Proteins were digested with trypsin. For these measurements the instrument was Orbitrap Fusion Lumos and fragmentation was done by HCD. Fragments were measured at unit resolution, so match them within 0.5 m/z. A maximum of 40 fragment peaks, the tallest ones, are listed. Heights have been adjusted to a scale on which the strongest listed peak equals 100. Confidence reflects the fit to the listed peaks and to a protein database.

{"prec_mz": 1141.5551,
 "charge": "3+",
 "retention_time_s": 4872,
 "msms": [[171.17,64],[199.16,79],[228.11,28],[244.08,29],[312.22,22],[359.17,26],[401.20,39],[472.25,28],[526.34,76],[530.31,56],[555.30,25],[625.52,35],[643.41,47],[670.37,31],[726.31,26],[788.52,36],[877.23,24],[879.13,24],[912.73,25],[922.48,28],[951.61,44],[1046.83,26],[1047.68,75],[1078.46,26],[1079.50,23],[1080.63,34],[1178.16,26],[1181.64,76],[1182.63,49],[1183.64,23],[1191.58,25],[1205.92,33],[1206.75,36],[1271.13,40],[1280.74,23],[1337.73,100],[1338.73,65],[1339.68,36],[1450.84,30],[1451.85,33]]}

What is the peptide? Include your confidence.
VVINEDLDDGPYPTSDEIIGVTEYYVHELK, confident, 99%

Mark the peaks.
a2 171.17 | b2 199.16 | b3 312.22 | y4 526.34 | b5 555.30 | y5 625.52 | b6 670.37 | y12^2+ 726.31 | y6 788.52 | y7 951.61 | y18^2+ 1046.83 | y8 1080.63 | y9 1181.64 | y9 13C 1182.63 | y21^2+ 1205.92 | y10 1280.74 | y11 1337.73 | y11 13C 1338.73 | y12 1450.84 | y12 13C 1451.85

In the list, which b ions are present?
b2, b3, b5 and b6.